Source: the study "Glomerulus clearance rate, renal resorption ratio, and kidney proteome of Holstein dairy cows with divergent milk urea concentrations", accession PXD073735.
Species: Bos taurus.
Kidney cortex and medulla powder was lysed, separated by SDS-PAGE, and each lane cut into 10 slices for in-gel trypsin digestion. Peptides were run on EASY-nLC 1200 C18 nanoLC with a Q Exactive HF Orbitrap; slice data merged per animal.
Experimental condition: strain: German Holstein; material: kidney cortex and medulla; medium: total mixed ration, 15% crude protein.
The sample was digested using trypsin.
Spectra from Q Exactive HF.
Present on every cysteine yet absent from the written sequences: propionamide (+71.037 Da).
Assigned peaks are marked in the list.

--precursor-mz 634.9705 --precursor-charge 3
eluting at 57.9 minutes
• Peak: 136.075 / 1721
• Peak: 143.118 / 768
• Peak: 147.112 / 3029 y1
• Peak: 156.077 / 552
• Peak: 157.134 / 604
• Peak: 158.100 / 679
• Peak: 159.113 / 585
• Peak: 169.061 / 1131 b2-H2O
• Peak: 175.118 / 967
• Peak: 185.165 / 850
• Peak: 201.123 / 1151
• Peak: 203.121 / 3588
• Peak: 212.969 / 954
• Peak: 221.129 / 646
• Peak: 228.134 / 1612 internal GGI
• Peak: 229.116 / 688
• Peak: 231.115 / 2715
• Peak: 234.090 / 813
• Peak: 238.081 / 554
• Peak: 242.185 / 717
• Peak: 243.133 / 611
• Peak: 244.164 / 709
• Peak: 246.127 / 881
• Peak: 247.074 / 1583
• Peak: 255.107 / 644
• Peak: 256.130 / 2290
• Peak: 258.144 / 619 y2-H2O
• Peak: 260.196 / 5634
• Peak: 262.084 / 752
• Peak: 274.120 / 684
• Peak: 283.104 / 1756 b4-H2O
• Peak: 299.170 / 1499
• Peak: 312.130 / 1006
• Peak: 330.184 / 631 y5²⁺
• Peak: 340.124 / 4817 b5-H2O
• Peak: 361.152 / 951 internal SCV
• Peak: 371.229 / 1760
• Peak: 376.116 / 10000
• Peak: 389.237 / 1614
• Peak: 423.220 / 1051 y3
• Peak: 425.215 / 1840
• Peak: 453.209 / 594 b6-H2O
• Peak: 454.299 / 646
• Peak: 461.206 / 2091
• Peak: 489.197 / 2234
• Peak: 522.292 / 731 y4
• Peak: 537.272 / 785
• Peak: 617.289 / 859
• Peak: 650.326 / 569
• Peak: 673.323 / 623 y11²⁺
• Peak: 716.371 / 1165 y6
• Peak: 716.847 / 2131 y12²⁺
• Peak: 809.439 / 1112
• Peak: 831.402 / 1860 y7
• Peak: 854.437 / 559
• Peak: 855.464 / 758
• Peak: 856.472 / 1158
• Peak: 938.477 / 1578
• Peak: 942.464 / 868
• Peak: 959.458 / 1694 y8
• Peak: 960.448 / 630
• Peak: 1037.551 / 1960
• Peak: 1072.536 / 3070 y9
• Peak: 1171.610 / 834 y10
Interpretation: EGGGGISCVLQDGHVFEK (0.99)
Modified residues: only the fixed ones
Error: -2.4 ppm
Cleavages seen: 11 of 17
Neutral mass: 1901.890 Da
Residues the ladder does not order: E1-I6, F16-E17